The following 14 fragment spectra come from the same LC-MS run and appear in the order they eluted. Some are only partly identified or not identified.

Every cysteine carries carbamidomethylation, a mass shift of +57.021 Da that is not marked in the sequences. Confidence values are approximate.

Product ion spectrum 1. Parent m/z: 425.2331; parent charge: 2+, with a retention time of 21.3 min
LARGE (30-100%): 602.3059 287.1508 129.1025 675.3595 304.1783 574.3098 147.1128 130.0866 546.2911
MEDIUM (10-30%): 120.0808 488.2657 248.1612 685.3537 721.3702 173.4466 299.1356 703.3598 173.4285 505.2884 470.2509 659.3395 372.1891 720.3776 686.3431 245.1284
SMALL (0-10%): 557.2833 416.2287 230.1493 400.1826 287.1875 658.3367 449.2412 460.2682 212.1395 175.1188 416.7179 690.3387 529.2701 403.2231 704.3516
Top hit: FRPSNTK
How sure: confident
Lower-ranked matches: none
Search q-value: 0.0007
Taxon: Mus musculus
Assignments:
120.0808 F immonium
129.1025 y_1-H2O
130.0866 y_1-NH3
147.1128 y_1
230.1493 y_2-H2O
248.1612 y_2
287.1508 b_2-NH3
299.1356 internal-PSN
304.1783 b_2
400.1826 internal-PSNT
416.2287 parent-H2O²⁺
416.7179 parent-NH3²⁺
449.2412 y_4
460.2682 a_4
470.2509 b_4-H2O
488.2657 b_4
529.2701 y_5-NH3
546.2911 y_5
574.3098 a_5
602.3059 b_5
675.3595 a_6
685.3537 b_6-H2O
703.3598 b_6

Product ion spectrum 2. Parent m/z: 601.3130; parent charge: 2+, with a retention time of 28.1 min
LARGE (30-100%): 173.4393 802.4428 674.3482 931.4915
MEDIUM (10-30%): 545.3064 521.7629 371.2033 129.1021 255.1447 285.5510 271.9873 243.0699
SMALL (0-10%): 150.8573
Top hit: AAQEKEELQR
How sure: fairly confident
Lower-ranked matches: none
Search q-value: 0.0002
Taxon: Mus musculus
Assignments:
521.7629 y_8-NH3²⁺
545.3064 y_4
674.3482 y_5
802.4428 y_6
931.4915 y_7

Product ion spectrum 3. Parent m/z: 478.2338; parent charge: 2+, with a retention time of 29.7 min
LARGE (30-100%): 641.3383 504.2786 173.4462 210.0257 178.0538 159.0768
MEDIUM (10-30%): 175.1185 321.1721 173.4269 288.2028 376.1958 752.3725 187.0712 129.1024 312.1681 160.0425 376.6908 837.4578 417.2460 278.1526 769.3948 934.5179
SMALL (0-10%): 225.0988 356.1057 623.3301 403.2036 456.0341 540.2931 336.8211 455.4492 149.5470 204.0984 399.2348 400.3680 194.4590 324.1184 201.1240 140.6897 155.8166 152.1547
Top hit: DAQHSLER
How sure: confident
Lower-ranked matches: none
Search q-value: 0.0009
Taxon: Mus musculus
Assignments:
159.0768 a_2
175.1185 y_1
187.0712 b_2
201.1240 internal-SL
225.0988 internal-HS
312.1681 y_5-H2O²⁺
321.1721 y_5²⁺
376.1958 y_6-H2O²⁺
376.6908 y_6-NH3²⁺
399.2348 y_3-H2O
417.2460 y_3
504.2786 y_4
623.3301 y_5-H2O
641.3383 y_5
752.3725 y_6-NH3
769.3948 y_6

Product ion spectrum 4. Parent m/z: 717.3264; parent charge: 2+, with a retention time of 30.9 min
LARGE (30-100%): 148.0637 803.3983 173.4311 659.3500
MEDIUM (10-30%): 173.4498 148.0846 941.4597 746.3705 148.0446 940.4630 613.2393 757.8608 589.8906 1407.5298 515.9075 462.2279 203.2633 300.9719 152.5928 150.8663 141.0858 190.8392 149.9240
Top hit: SMSSTHGSPSVNSR
How sure: fairly confident
Lower-ranked matches: none
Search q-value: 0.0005
Taxon: Mus musculus
Assignments:
462.2279 y_9-NH3²⁺
613.2393 b_6-H2O
659.3500 y_6
746.3705 y_7
803.3983 y_8
940.4630 y_9

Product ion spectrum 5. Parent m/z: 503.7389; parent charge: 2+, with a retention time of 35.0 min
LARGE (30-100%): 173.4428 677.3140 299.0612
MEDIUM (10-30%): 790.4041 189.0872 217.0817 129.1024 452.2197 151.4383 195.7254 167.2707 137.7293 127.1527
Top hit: SELGGTDAEK
How sure: tentative
Lower-ranked matches: none
Assignments:
129.1024 y_1-H2O
189.0872 a_2
217.0817 b_2
677.3140 y_7
790.4041 y_8

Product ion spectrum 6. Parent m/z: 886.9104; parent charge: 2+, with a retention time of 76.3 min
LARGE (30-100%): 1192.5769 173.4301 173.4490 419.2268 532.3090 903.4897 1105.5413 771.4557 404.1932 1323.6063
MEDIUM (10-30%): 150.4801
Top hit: AGTGYMSSDGTNVLSGQK
How sure: fairly confident
Lower-ranked matches: none
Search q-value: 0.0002
Taxon: Mus musculus
Assignments:
419.2268 y_4
532.3090 y_5
903.4897 y_9
1105.5413 y_11
1192.5769 y_12
1323.6063 y_13

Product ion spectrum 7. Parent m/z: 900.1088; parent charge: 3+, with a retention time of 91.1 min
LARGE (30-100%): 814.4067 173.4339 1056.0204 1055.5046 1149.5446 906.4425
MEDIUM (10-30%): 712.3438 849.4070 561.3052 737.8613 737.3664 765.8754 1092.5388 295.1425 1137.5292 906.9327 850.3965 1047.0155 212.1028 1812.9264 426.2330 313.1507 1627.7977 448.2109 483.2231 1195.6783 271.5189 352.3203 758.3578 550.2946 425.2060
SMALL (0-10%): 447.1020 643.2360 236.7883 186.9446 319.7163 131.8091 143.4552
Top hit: LPNTYPNSPSPGPGGLGGSVHYATMAR
How sure: fairly confident
Lower-ranked matches: none
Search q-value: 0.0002
Taxon: Mus musculus
Assignments:
212.1028 internal-PN
313.1507 internal-PNT
425.2060 y_7²⁺
426.2330 b_4
712.3438 y_6
737.3664 y_15²⁺
737.8613 y_15²⁺ M+1
765.8754 y_16²⁺
814.4067 y_17²⁺
849.4070 y_7
906.4425 y_19²⁺
1055.5046 y_22²⁺
1092.5388 y_10
1149.5446 y_11
1627.7977 y_17

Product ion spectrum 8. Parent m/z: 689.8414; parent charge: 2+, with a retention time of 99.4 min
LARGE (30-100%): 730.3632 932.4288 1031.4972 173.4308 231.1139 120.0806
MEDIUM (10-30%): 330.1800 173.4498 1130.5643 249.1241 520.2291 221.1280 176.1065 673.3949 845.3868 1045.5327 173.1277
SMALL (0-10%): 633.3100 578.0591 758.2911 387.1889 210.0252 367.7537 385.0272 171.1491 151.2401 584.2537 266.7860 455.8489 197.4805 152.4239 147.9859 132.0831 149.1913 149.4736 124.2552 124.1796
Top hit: FTVVSDPLDEEK
How sure: confident
Lower-ranked matches: none
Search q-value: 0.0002
Taxon: Mus musculus
Assignments:
120.0806 F immonium
221.1280 a_2
231.1139 b_2-H2O
249.1241 b_2
330.1800 b_3-H2O
387.1889 y_3-H2O
520.2291 y_4
633.3100 y_5
730.3632 y_6
845.3868 y_7
932.4288 y_8
1031.4972 y_9
1130.5643 y_10

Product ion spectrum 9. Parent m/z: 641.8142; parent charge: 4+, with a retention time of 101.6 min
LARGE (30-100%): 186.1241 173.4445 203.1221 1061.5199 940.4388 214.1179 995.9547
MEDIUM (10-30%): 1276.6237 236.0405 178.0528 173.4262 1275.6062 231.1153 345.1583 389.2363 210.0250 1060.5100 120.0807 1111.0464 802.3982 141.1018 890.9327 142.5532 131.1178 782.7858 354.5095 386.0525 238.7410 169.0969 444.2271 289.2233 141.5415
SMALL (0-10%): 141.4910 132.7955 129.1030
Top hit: NVMVLQDENFVSKEEFHEIEK
How sure: fairly confident
Lower-ranked matches: none
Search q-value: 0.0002
Assignments:
120.0807 F immonium
129.1030 y_1-H2O
186.1241 a_2
214.1179 b_2
345.1583 b_3
389.2363 y_3
444.2271 b_4
802.3982 y_6
940.4388 y_15²⁺
995.9547 y_16-NH3²⁺
1060.5100 y_8
1275.6062 y_10

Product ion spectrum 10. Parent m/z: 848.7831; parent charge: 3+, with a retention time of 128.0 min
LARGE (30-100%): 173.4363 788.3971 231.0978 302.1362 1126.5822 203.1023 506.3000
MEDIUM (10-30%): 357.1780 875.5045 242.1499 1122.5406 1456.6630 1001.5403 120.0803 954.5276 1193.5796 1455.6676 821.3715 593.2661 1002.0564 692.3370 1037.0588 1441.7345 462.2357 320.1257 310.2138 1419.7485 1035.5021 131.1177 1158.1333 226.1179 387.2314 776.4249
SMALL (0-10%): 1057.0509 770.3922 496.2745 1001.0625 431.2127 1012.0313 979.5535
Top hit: TEALEPVLLHSEVPQIPTQWEK
How sure: fairly confident
Lower-ranked matches: none
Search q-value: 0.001
Taxon: Mus musculus
Assignments:
203.1023 a_2
231.0978 b_2
302.1362 b_3
310.2138 internal-PVL
462.2357 y_3
770.3922 y_6-H2O
788.3971 y_6
1057.0509 y_18-NH3²⁺
1126.5822 y_9
1441.7345 y_12
Likely also present: LQDFASTIEVMEEGK/2 at m/z 848.91, with b_2 242.1499, b_3 357.1780, y_7 821.3715, y_9 1035.5021, y_10 1122.5406, y_11 1193.5796, y_13 1455.6676

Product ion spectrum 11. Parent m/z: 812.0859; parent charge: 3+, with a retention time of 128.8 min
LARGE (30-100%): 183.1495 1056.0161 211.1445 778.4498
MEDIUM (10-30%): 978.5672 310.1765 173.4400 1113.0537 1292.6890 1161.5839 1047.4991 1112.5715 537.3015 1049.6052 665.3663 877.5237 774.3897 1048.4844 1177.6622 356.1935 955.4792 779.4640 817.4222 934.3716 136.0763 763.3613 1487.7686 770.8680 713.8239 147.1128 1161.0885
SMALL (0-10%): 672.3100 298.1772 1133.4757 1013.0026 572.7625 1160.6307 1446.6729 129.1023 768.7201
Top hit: IPISNFEFGHDQATVLQNLYK
How sure: confident
Lower-ranked matches: none
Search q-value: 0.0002
Taxon: Mus musculus
Assignments:
129.1023 y_1-H2O
136.0763 Y immonium
147.1128 y_1
183.1495 a_2
211.1445 b_2
298.1772 internal-PIS
310.1765 y_2
356.1935 internal-LQN
537.3015 y_4
665.3663 y_5
770.8680 b_14-NH3²⁺
774.3897 y_20³⁺
778.4498 y_6
817.4222 y_14²⁺
877.5237 y_7
955.4792 y_16²⁺
978.5672 y_8
1047.4991 y_18-NH3²⁺
1049.6052 y_9
1056.0161 y_18²⁺
1112.5715 y_19²⁺
1160.6307 y_10-NH3
1161.0885 y_20²⁺
1161.5839 y_20²⁺ M+1
1177.6622 y_10
1292.6890 y_11

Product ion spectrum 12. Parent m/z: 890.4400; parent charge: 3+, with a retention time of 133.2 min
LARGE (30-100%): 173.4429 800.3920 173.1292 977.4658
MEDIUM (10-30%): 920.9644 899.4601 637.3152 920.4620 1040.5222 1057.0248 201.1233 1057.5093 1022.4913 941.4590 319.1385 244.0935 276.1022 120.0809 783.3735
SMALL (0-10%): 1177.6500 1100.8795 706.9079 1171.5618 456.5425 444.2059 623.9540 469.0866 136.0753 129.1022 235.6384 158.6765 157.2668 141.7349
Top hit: TVENLAAMPTVFMEHVVPQDANQK
How sure: fairly confident
Lower-ranked matches: none
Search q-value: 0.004
Taxon: Mus musculus
Assignments:
120.0809 F immonium
129.1022 y_1-H2O
173.1292 a_2
201.1233 b_2
444.2059 b_4
783.3735 y_7-NH3
800.3920 y_7
899.4601 y_8
920.4620 y_16²⁺
920.9644 y_16²⁺ M+1
977.4658 y_17-NH3²⁺
1057.0248 y_19²⁺

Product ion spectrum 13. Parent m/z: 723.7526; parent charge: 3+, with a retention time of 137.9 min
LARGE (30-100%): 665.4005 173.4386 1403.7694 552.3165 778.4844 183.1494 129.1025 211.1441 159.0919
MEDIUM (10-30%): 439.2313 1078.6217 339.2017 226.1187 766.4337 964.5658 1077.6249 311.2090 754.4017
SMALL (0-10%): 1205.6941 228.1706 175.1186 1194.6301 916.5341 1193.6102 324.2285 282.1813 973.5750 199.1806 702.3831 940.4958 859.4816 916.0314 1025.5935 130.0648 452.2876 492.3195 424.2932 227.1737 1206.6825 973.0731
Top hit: GAPLISVKPLDNWLLIYTR
How sure: confident
Lower-ranked matches: none
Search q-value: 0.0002
Taxon: Mus musculus
Assignments:
159.0919 W immonium
175.1186 y_1
183.1494 internal-PL-CO
199.1806 internal-LI-CO
211.1441 internal-PL
226.1187 b_3
227.1737 internal-LI
228.1706 internal-VK
282.1813 internal-APL
311.2090 a_4
324.2285 internal-PLI
339.2017 b_4
424.2932 a_5
439.2313 y_3
452.2876 b_5
552.3165 y_4
665.4005 y_5
702.3831 y_11²⁺
766.4337 y_12²⁺
778.4844 y_6
859.4816 y_14²⁺
916.0314 y_15²⁺
916.5341 y_15²⁺ M+1
964.5658 y_7
1078.6217 y_8
1205.6941 b_12
1403.7694 y_11

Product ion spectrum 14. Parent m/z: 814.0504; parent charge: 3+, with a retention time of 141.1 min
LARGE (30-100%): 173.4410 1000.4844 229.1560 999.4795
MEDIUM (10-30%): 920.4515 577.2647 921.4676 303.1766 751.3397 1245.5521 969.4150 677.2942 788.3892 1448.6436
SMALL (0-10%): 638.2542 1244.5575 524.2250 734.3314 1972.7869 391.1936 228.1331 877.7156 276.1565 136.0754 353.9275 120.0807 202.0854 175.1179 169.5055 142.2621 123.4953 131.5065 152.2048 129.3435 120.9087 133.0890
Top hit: CSLYNLIQPMGENPFVWDEK
How sure: fairly confident
Lower-ranked matches: none
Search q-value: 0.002
Taxon: Mus musculus
Assignments:
120.0807 F immonium
136.0754 Y immonium
276.1565 y_2
524.2250 b_4
577.2647 y_4
638.2542 b_5
734.3314 b_6-NH3
751.3397 b_6
920.4515 y_7
1448.6436 y_12

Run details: Source organism: Mus musculus. Testis lysate IP with SLX/SLXL1 antibody on protein A Dynabeads, on-bead trypsin digestion, C18 desalting, nano LC (C18 50 cm, 180 min gradient), Orbitrap Fusion, data-dependent CID. The protein sample was treated with trypsin for digestion. Precursors were fragmented using HCD.